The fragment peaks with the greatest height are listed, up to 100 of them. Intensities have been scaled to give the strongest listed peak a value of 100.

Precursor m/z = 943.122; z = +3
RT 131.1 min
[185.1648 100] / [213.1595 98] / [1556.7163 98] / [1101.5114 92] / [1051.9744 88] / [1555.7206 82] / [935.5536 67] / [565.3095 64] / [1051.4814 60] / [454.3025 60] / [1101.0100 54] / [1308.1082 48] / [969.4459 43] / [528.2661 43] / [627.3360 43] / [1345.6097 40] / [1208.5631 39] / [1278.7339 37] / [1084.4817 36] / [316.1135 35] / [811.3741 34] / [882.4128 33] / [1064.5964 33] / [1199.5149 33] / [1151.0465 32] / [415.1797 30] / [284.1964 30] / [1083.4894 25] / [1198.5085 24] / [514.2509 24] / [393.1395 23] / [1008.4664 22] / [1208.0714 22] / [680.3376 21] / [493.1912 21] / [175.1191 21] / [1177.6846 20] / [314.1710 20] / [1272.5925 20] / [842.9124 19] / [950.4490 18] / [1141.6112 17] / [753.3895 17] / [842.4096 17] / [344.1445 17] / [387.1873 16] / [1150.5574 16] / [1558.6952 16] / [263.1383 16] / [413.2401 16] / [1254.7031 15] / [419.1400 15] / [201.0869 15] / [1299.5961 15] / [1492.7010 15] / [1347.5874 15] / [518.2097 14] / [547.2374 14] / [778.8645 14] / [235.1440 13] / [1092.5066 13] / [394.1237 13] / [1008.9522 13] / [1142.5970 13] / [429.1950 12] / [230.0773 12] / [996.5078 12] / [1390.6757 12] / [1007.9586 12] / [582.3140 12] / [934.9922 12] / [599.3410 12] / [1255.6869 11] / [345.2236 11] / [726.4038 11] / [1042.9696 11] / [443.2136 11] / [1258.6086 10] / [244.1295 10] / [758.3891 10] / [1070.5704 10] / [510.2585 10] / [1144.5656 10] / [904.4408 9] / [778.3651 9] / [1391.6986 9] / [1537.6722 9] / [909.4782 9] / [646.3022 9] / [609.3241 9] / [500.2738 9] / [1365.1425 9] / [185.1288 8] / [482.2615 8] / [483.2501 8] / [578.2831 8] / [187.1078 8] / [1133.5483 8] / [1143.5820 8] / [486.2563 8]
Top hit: VLAEDVVSDTDKPLFDNSAMDGYAVR, 99%
PTMs: none; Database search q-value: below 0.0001; From protein: Molybdopterin molybdenumtransferase (moeA1, O66448); Location: 35-60; Measured neutral mass: 2826.344 Da
Fragment annotation:
y1	175.1191
int(LA)	185.1288
a2	185.1648
int(VS)	187.1078
int(AE)	201.0869
b2	213.1595
int(DN)	230.0773
int(DK)	244.1295
b3	284.1964
int(LAE)	314.1710
int(AED)	316.1135
int(EDV)	344.1445
y3	345.2236
b4	413.2401
int(AEDV)	415.1797
int(SDTD)	419.1400
int(LAED)	429.1950
int(EDVV)	443.2136
a5	500.2738
b5-H2O	510.2585
b5	528.2661
y5	565.3095
a6	599.3410
b6-H2O	609.3241
b6	627.3360
y6	680.3376
b7	726.4038
y14++	778.3651
y14++ M+1	778.8645
y7	811.3741
y15++	842.4096
y15++ M+1	842.9124
y8	882.4128
y17++	950.4490
y9	969.4459
y18++	1007.9586
y18++ M+1	1008.4664
y19-NH3++	1042.9696
y19++	1051.4814
y19++ M+1	1051.9744
y10	1083.4894
y20-NH3++	1092.5066
y20++	1101.0100
y20++ M+1	1101.5114
y21++	1150.5574
y11	1198.5085
y11 M+1	1199.5149
y22++	1208.0714
y22++ M+1	1208.5631
y23++	1272.5925
y24-NH3++	1299.5961
y24++	1308.1082
y14	1555.7206
y14 M+1	1556.7163
Probably mixed in: VYDDITLEPVDVAPPIK, charge 2, m/z 942.50; its peaks: b2 263.1383, y4 454.3025, b4 493.1912, y9 935.5536, y10 1064.5964, y11 1177.6846, y12 1278.7339

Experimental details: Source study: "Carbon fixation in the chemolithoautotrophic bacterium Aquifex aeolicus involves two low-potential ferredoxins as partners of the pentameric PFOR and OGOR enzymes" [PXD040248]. Species of origin: Aquifex aeolicus. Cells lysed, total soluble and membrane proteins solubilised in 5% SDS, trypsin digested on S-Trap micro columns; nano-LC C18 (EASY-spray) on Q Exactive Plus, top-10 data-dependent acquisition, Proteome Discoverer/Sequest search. Sample conditions: strain: VF5; material: cells; medium: SME mineral medium with thiosulfate under H2/CO2; time: late exponential phase; extract: total protein extract (5% SDS), S-Trap digestion. Digestion was done with trypsin. Dissociation method: HCD.